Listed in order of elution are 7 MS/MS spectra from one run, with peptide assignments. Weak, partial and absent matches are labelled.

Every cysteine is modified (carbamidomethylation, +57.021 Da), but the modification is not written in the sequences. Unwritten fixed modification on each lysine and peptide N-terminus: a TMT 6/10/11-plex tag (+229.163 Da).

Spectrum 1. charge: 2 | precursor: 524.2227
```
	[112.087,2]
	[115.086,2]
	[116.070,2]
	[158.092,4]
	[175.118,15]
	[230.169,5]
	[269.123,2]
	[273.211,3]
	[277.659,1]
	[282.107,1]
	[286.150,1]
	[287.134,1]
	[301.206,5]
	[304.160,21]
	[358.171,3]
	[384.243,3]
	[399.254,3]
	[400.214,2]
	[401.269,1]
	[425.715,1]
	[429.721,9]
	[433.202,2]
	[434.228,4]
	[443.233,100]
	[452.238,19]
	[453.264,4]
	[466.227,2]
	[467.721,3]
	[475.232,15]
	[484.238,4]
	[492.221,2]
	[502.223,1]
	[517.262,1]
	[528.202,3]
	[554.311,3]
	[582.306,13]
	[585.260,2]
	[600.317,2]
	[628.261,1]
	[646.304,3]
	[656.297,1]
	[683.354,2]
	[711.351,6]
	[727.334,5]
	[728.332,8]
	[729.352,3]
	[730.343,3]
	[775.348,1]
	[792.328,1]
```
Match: no reliable match
Observed mass: 1046.431 Da

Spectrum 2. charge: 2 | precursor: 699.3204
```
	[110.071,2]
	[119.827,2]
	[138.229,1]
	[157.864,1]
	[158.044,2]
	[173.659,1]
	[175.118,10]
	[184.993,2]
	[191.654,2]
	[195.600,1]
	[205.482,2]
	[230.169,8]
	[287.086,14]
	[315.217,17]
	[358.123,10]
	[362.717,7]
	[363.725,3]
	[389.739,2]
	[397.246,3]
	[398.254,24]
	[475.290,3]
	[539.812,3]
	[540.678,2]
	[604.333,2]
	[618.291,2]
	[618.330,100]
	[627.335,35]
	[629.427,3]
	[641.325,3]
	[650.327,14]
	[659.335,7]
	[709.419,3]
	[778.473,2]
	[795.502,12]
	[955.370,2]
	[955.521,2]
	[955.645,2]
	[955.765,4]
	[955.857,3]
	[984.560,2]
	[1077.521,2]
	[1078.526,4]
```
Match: unidentified
Observed mass: 1396.626 Da

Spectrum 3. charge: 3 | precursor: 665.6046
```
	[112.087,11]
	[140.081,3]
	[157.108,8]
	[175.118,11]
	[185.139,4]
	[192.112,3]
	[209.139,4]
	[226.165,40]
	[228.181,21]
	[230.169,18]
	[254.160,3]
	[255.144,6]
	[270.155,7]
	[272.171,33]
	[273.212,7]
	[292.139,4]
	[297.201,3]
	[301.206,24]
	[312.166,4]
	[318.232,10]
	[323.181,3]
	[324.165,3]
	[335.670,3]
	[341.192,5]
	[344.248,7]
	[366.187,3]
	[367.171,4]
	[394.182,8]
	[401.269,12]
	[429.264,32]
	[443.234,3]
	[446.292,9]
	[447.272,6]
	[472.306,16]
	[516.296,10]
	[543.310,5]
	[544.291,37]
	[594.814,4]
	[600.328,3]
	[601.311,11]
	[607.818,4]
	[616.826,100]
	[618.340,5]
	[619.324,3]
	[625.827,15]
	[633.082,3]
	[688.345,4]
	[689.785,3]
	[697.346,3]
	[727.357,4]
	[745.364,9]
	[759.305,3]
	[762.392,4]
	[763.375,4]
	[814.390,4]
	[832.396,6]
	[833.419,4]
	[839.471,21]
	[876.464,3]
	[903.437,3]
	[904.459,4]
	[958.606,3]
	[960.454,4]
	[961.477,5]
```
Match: unidentified
Observed mass: 1993.792 Da

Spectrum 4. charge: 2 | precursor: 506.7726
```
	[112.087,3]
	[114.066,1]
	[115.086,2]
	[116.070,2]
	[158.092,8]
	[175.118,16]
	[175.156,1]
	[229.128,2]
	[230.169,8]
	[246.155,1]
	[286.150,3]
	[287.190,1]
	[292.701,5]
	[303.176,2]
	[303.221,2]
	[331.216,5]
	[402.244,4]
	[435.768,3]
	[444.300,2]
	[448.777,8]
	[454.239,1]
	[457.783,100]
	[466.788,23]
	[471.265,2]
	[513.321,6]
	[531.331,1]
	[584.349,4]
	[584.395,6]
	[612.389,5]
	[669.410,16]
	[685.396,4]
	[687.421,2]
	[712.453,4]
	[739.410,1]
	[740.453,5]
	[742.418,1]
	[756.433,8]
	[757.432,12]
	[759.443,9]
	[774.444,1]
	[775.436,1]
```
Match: TLS[Phospho]VGAR
Conf.: 98%
Protein's organism: Chlamydomonas reinhardtii; Observed mass: 1011.531 Da
Ion assignments: 112.087 is immonium R-NH3; 158.092 is y1-NH3; 175.118 is y1; 229.128 is y2-NH3; 230.169 is tag ion; 246.155 is y2; 286.150 is y3-NH3; 303.176 is y3; 303.221 is a1; 331.216 is b1; 402.244 is y4; 444.300 is b2; 457.783 is parent-H3PO4 2+; 471.265 is y5-H3PO4; 513.321 is b3-H3PO4; 584.349 is y6-H3PO4; 612.389 is b4-H3PO4; 669.410 is b5-H3PO4; 740.453 is b6-H3PO4

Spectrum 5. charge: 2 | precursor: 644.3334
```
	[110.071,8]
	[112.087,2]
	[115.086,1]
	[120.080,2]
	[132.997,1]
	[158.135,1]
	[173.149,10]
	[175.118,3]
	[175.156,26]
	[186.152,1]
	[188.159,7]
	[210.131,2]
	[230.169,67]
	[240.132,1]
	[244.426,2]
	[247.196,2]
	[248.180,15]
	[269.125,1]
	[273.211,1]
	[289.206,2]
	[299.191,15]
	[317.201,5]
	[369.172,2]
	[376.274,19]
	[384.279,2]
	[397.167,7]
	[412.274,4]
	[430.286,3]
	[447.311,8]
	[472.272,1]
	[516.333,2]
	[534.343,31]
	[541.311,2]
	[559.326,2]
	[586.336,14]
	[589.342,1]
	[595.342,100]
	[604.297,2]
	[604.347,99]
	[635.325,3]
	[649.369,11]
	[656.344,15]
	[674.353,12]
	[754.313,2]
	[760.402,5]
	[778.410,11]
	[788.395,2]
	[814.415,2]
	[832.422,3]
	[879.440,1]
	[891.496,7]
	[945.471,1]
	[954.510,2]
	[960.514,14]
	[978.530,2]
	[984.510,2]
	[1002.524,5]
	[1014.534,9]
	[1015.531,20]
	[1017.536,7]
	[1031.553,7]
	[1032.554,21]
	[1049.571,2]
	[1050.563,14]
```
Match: S[Phospho]LEDSAK
Conf.: 98%
Protein's organism: Chlamydomonas reinhardtii; Observed mass: 1286.652 Da
Ion assignments: 230.169 is tag ion; 369.172 is a1; 376.274 is y1; 397.167 is b1; 412.274 is b2-H3PO4; 430.286 is y2-NH3; 447.311 is y2; 516.333 is y3-H2O; 534.343 is y3; 541.311 is b3-H3PO4; 595.342 is parent-H3PO4 2+; 635.325 is parent-H2O 2+; 649.369 is y4; 656.344 is b4-H3PO4; 754.313 is b4; 760.402 is y5-H2O; 778.410 is y5; 814.415 is b6-H3PO4; 891.496 is y6

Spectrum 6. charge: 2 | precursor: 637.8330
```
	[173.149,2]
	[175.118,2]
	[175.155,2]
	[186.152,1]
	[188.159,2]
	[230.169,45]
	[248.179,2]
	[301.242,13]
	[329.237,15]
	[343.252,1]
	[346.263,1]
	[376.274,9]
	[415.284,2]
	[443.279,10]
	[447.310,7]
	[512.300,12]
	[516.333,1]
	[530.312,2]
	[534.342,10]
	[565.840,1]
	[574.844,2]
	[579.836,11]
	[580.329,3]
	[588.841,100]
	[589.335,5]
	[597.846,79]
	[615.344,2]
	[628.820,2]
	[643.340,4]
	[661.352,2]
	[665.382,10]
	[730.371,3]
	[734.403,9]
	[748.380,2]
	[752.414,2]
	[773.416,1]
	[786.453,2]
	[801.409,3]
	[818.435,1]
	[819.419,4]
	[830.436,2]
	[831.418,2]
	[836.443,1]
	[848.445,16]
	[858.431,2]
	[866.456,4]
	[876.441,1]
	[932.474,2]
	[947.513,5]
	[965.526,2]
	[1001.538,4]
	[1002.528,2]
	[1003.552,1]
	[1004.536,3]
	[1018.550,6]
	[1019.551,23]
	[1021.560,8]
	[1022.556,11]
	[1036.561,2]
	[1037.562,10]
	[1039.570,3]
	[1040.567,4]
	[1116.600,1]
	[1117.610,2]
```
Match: VNS[Phospho]MSAK
Conf.: 95%
Protein's organism: Chlamydomonas reinhardtii; Observed mass: 1273.651 Da
Ion assignments: 230.169 is tag ion; 301.242 is a1; 329.237 is b1; 376.274 is y1; 415.284 is a2; 443.279 is b2; 447.310 is y2; 512.300 is b3-H3PO4; 516.333 is y3-H2O; 534.342 is y3; 588.841 is parent-H3PO4 2+; 628.820 is parent-H2O 2+; 643.340 is b4-H3PO4; 665.382 is y4; 730.371 is b5-H3PO4; 734.403 is y5-H3PO4; 801.409 is b6-H3PO4; 848.445 is y6-H3PO4

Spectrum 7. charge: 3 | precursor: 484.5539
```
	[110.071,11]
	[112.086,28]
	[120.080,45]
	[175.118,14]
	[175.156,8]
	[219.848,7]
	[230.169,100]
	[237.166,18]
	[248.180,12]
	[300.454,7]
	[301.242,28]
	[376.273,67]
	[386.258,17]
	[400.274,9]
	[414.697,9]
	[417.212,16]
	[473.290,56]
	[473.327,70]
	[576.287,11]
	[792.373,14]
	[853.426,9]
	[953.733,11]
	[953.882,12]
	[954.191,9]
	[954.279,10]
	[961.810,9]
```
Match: no reliable match
Observed mass: 1450.640 Da

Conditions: Sample species: Chlamydomonas reinhardtii. Sample details: method: TMT 6-plex, Q Exactive Plus. The protease used was trypsin. The spectra were recorded with HCD fragmentation.